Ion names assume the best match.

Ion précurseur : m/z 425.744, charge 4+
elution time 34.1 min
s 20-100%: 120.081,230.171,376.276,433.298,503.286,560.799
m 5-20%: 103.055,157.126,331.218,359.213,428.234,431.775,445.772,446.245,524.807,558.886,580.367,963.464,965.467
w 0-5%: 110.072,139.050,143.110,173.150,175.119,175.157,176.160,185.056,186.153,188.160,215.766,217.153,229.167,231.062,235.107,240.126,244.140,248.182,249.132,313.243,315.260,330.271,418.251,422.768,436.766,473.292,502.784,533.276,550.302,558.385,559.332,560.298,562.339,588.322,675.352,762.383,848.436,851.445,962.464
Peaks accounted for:
m/z 376.276: y1 +K(+229.16)
m/z 433.298: y2 +G
m/z 217.153: y2^2
m/z 580.367: y3 +F
m/z 359.213: b1 +(+229.16)-E
m/z 446.245: b2 +S
m/z 533.276: b3 +S
m/z 445.772: b4^2 +K(+229.16)
m/z 503.286: b5^2 +D
m/z 560.799: b6^2 +D
m/z 428.234: b2-H2O
m/z 436.766: b4-H2O^2
m/z 331.218: a1
m/z 418.251: a2
m/z 231.062: DD internal
m/z 473.292: K(+229.16)D internal
m/z 588.322: K(+229.16)DD internal
m/z 675.352: SK(+229.16)DD internal
m/z 120.081: imm. F
m/z 230.171: cleaved tag
Match: (+229.16)-ESSK(+229.16)DDFGK(+229.16)
Chance of being right: 0.99
Chemical formula: C66[13C]12H125N14[15N]3O24
Calculated monoisotopic mass: 1698.9397 Da
Explained intensity: 77%
Bonds covered: 8 of 8
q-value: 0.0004
Protein match: Titin (Ttn, A2ASS6)
Measured neutral mass: 1698.947 Da

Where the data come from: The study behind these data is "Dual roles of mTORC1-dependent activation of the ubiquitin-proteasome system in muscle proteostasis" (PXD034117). Source organism: Mus musculus. Conditions of this sample: material: skeletal muscle. Cleavage enzyme: trypsin. Data acquired on Q Exactive HF.